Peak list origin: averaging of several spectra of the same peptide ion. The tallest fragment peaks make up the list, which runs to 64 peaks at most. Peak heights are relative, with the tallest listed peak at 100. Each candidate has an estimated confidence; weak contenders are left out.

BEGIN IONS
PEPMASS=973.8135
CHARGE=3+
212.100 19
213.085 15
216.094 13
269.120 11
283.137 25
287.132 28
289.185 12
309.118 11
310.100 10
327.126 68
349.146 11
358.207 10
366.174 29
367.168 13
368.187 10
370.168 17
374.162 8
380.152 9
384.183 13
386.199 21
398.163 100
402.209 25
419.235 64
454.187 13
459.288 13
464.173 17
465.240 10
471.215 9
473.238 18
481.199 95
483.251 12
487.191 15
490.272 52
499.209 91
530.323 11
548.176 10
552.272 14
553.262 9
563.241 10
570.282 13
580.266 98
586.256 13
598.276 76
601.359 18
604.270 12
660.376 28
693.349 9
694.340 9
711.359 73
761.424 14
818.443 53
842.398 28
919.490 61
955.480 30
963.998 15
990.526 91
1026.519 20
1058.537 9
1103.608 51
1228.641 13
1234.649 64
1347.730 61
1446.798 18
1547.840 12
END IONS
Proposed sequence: SGAAVSMPGMM(+15.99)DTVLNLGLNDEVAAGLAAK
Certainty: tentative, 50%
Next best: SGAAVSMPGM(+15.99)MDTVLNLGLNDEVAAGLAAK (tentative, 40%)
The doubt is over which residue is modified.
Taxon: Zea mays
Annotation (best match):
289.185 y3
459.288 y5
530.323 y6
601.359 y7
1058.537 y11
1228.641 y13
216.094 b3
287.132 b4
386.199 b5
604.270 b7
269.120 b4-18
368.187 b5-18
586.256 b7-18
358.207 a5

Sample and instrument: This sample is of Zea mays origin. The fragments were produced by CID.